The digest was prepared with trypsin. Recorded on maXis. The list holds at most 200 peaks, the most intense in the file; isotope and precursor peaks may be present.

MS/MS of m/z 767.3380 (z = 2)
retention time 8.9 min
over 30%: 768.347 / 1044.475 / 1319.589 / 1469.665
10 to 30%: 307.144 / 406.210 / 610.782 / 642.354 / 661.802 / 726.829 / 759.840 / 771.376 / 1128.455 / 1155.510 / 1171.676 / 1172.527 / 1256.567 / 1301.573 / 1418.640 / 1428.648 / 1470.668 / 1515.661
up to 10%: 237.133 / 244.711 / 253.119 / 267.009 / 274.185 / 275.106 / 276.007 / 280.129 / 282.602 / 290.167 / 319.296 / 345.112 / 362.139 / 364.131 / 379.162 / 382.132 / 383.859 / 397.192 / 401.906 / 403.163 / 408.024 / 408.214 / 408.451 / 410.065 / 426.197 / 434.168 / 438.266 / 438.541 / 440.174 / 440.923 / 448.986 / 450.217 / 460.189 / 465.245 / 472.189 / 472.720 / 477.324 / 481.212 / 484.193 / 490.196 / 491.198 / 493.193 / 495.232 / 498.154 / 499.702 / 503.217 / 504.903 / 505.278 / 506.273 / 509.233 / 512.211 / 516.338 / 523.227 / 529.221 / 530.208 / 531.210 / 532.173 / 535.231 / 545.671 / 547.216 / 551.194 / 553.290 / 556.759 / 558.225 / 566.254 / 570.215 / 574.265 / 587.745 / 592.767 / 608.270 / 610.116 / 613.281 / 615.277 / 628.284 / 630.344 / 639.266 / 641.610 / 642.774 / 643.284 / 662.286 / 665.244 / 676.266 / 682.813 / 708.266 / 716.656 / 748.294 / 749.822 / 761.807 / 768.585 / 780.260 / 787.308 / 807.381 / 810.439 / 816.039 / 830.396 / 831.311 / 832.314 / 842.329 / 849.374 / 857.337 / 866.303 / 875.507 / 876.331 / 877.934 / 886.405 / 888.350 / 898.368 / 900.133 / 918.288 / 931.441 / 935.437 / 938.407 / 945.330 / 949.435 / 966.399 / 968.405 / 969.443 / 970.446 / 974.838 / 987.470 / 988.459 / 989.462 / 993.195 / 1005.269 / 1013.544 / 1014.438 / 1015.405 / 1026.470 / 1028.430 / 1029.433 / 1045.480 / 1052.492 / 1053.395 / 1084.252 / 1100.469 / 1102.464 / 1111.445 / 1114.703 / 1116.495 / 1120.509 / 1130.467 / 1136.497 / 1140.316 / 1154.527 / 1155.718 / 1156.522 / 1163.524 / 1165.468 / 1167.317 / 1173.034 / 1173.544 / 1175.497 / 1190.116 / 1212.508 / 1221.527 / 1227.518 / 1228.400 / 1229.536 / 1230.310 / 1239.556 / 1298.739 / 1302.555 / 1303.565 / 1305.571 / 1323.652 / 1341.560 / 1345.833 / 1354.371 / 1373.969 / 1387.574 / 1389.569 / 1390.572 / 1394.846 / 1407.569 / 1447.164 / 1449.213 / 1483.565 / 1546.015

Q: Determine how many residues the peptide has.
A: Residue count: 13.

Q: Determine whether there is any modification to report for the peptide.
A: Yes. On the peptide: oxidation on M3 and carbamidomethylation on C12.

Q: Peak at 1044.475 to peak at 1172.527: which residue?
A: The spacing comes out at 128.052. That corresponds to glutamine (Q), residue mass 128.059.

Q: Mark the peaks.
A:
y2 +C(cam)K: 307.14
y3 +V: 406.21
y4 +V: 505.28
y6 +EH: 771.38
y7 +D: 886.41
y8 +T: 987.47
y9 +G: 1044.48
y10 +Q: 1172.53
y11 +M(ox): 1319.59
y12 +V: 1418.64
b3 +DVM(ox): 362.14
b4 +Q: 490.20
b5 +G: 547.22
b10: 1128.46
b11 +V: 1227.52
b12 +C(cam): 1387.57
y8-18: 969.44
y9-18: 1026.47
y10-18: 1154.53
y10-17: 1155.51
y11-18: 1301.57
y11-17: 1302.56
b4-64: 426.20
b4-18: 472.19
b10-17: 1111.45
b11-64: 1163.52
a10: 1100.47
internal-HV: 237.13
internal-DEH: 382.13
internal-M(ox)QGT: 434.17
internal-EHVV: 465.25
b4 isotope: 491.20
y8-18 isotope: 970.45
y9 isotope: 1045.48
y10-17 isotope: 1156.52
y11-17 isotope: 1303.57

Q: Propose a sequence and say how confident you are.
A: DVM(ox)QGTDEHVVC(cam)K
Chance of being right: 99%
Not ruled out: none in contention

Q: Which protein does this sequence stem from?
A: Immunoglobulin heavy constant mu (IGHM, P01871), residues 77 to 89.

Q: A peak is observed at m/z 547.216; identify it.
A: Ion b5 is the peak at m/z 547.216: the first 5 residues (DVMQG), charge 1+.